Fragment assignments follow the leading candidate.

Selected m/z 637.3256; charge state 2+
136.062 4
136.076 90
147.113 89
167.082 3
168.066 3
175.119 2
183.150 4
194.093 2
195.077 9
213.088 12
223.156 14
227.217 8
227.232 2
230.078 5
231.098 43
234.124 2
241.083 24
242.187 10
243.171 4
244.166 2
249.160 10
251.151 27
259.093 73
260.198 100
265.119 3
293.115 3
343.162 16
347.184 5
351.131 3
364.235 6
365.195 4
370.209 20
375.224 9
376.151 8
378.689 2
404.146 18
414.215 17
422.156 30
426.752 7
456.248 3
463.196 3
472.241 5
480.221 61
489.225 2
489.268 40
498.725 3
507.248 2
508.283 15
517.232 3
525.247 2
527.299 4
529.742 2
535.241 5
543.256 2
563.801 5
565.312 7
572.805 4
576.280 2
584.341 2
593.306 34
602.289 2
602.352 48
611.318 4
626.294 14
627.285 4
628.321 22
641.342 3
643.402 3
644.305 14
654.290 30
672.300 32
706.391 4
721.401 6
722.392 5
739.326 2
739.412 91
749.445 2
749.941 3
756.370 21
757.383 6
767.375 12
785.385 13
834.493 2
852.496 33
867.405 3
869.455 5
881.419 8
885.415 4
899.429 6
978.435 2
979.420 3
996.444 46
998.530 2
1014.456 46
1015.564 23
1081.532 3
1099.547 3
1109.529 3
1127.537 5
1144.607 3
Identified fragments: {"y(1)": 147.113, "y(2)": 260.198, "y(3)": 375.224, "y(4)": 489.268, "y(5)": 602.352, "y(6)": 739.412, "y(6)^2+": 370.209, "y(7)": 852.496, "y(7)^2+": 426.752, "y(8)": 1015.564, "y(8)^2+": 508.283, "y(9)": 1144.607, "y(9)^2+": 572.805, "b(2)": 259.093, "b(3)": 422.156, "b(4)": 535.241, "b(5)": 672.300, "b(6)": 785.385, "b(7)": 899.429, "b(8)": 1014.456, "b(9)": 1127.537, "y(2)-H2O": 242.187, "y(2)-NH3": 243.171, "y(4)-NH3": 472.241, "y(5)-H2O": 584.341, "y(6)-H2O": 721.401, "y(6)-NH3": 722.392, "y(7)-H2O": 834.493, "y(8)-NH3": 998.530, "y(9)-H2O^2+": 563.801, "b(2)-H2O": 241.083, "b(3)-H2O": 404.146, "b(4)-H2O": 517.232, "b(5)-H2O": 654.290, "b(6)-H2O": 767.375, "b(7)-H2O": 881.419, "b(8)-H2O": 996.444, "b(8)-H2O^2+": 498.725, "b(9)-H2O": 1109.529, "a(2)": 231.098, "a(4)": 507.248, "a(5)": 644.305, "a(9)": 1099.547, "precursor-H2O^2+": 628.321, "internal LH-CO": 223.156, "internal ND": 230.078, "internal LH": 251.151, "internal EY-CO": 265.119, "internal EY": 293.115, "internal IND": 343.162, "internal LHI": 364.235, "internal HIN": 365.195, "internal YLH": 414.215, "internal INDL": 456.248, "internal HIND": 480.221, "internal YLHI": 527.299, "internal EYLH": 543.256, "immonium Y": 136.076}
Proposed peptide: EEYLHINDLK
Assignment confidence: confident, 99%
Modified residues: none | Molecular formula: C57H88N14O19 | Precursor mass error: +1.3 ppm | Explained intensity: 85% | Cleavages seen: 9 of 9 | Order not fixed by the main ion series: none

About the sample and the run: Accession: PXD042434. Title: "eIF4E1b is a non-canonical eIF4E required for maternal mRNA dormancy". The origin of the sample is Danio rerio. The proteins had been digested by trypsin. Tandem mass spectra were obtained by HCD.